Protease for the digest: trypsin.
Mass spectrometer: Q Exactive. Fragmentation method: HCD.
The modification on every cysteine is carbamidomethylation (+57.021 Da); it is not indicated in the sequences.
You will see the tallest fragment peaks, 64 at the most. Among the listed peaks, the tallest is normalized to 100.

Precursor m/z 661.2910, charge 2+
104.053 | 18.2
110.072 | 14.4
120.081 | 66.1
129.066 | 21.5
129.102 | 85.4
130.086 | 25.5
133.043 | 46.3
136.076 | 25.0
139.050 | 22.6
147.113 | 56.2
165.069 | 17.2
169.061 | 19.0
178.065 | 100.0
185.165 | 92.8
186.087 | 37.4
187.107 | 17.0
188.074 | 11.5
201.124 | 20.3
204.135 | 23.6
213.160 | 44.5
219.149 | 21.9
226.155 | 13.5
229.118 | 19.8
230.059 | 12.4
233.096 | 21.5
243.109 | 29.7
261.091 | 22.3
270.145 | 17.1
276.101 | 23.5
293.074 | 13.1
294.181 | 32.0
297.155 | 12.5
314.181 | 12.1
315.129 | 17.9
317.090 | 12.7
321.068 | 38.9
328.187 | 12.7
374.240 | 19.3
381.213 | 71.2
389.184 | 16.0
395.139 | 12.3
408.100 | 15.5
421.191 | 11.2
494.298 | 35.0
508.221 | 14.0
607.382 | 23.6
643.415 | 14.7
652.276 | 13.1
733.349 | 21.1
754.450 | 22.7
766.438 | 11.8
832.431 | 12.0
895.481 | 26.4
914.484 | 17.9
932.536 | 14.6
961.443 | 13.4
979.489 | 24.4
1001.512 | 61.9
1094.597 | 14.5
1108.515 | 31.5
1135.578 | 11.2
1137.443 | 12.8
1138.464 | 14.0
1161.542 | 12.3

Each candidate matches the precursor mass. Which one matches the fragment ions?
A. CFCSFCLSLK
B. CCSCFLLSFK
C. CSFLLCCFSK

CCSCFLLSFK (B). Matched b and y ions by option: 2 for A, 11 for B and 5 for C.

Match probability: 0.99
Identified fragments: y1-H2O at 129.102, y3 at 381.213, imm F at 120.081, y8 at 1001.512, y1 at 147.113, a1 at 133.043, b2 at 321.068, y4 at 494.298, y2 at 294.181, y1-NH3 at 130.086, y5 at 607.382, y6 at 754.450, y7 at 914.484, b3 at 408.100, internal SCFL at 508.221, a2 at 293.074, y9 at 1161.542, internal SCF at 395.139, internal CFL at 421.191